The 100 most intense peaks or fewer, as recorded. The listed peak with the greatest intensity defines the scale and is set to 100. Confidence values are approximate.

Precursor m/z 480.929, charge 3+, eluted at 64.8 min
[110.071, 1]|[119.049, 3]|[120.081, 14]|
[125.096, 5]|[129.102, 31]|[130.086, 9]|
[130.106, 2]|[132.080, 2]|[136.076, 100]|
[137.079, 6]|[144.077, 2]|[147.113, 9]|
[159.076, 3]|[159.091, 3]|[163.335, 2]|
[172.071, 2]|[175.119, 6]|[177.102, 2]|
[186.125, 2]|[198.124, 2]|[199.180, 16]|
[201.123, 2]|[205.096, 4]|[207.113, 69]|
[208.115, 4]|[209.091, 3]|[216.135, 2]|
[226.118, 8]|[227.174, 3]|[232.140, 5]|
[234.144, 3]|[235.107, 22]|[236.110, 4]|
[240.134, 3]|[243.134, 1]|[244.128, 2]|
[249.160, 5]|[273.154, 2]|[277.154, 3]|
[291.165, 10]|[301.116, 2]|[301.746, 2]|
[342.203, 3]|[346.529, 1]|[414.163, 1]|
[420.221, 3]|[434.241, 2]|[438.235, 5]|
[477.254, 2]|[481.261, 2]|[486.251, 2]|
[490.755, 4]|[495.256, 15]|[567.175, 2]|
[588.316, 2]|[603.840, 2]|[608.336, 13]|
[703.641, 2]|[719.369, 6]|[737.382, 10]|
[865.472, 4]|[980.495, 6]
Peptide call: AYLLDKELGFGSK
Confidence: 99%
PTMs: none | Intensity explained: 85% | Protein: ATP-dependent helicase/nuclease subunit A (addA, A0A0B6APM8) | Order taken from the database: A1-Y2
What each peak is: 136.076 (Y immonium), 207.113 (a(2)), 129.102 (y(1)-H2O), 235.107 (b(2)), 199.180 (int LL-CO), 495.256 (y(5)), 120.081 (F immonium), 608.336 (y(6)), 737.382 (y(7)), 291.165 (y(3)), 130.086 (y(1)-NH3), 147.113 (y(1)), 980.495 (y(9)), 137.079 (Y immonium M+1), 719.369 (y(7)-H2O), 249.160 (int YL-CO), 438.235 (y(4)), 865.472 (y(8)), 208.115 (a(2) M+1), 205.096 (int GF), 490.755 (y(9)++), 236.110 (b(2) M+1), 234.144 (y(2)), 227.174 (int LL), 277.154 (int YL), 420.221 (y(4)-H2O), 342.203 (int LLD), 130.106 (y(1)-H2O M+1), 244.128 (int DK), 273.154 (y(3)-H2O), 486.251 (int LDKE), 603.840 (y(11)++), 177.102 (int GF-CO), 216.135 (y(2)-H2O), 243.134 (int EL)

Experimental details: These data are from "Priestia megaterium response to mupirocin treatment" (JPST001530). Organism: Priestia megaterium NBRC 15308 = ATCC 14581. The study examines the expression of two isoleucyl-tRNA synthetase genes (ileS1, constitutive; ileS2, stress-induced and conferring mupirocin resistance) in Priestia megaterium. Cells were grown under control conditions and with mupirocin, and their proteomes were analysed. The sample: strain: NBRC 15308 (ATCC 14581). The peptides come from proteins digested with trypsin. Spectra were acquired on Q Exactive.